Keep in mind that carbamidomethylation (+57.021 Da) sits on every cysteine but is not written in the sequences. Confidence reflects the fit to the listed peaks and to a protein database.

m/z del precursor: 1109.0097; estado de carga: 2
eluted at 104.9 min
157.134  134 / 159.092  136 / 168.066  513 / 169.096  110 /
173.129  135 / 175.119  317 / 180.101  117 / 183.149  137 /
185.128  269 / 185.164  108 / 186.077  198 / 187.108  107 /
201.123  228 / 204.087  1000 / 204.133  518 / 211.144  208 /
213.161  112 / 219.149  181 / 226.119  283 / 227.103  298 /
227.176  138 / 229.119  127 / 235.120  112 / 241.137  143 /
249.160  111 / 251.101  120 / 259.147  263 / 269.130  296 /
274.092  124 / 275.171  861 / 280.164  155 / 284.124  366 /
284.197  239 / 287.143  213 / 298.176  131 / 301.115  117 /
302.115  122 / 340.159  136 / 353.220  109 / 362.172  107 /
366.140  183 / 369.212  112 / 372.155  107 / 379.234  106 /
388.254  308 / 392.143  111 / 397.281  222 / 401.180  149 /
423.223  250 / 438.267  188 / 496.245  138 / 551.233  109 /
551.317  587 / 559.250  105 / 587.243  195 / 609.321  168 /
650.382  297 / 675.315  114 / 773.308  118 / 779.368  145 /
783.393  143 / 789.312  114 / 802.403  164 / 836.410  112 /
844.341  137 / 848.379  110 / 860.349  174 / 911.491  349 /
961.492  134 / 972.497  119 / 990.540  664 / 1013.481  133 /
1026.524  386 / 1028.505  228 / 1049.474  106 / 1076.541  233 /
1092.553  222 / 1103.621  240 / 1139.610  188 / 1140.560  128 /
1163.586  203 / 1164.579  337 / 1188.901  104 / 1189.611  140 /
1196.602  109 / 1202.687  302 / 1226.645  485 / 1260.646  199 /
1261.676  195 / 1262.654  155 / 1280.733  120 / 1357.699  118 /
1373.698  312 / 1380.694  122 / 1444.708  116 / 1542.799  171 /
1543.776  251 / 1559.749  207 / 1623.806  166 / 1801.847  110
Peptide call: [Acetyl]-IMNGEADAM[Oxidation]SLDGGFVYIAGK (confidence 0.85)
Mods: acetylation on the N-terminus and oxidation on M9 | Elemental formula: C96H149N23O33S2 | Calculated mass: 2216.0130 Da | Precursor mass error: -3.7 ppm | Explained intensity: 30% | Bond coverage: 15 of 20 | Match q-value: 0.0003 | Order taken from the database: I1-M2, G4-E5, G13-F15, G20-K21
Ions assigned: y3 (275.171), y5 (551.317), y2 (204.133), y12 (1226.645), y10 (1026.524), y9 (911.491), y13 (1373.698), y4 (388.254), y6 (650.382), b2-18 (269.130), a2 (259.147), b2 (287.143), y15 (1559.749), b5 (587.243), y11 (1139.610), b3 (401.180), b8 (844.341), b7 (773.308), int. NGE (301.115), y14 (1444.708), y2-17 (187.108), a5 (559.250)

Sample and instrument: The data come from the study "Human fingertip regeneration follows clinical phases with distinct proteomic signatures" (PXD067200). The material is from Homo sapiens. Recorded for this sample: material: wound fluid; clinical group: fingertip amputation wound; treatment: silicone finger cap. The peptides result from digestion with trypsin. Recorded on Q Exactive HF.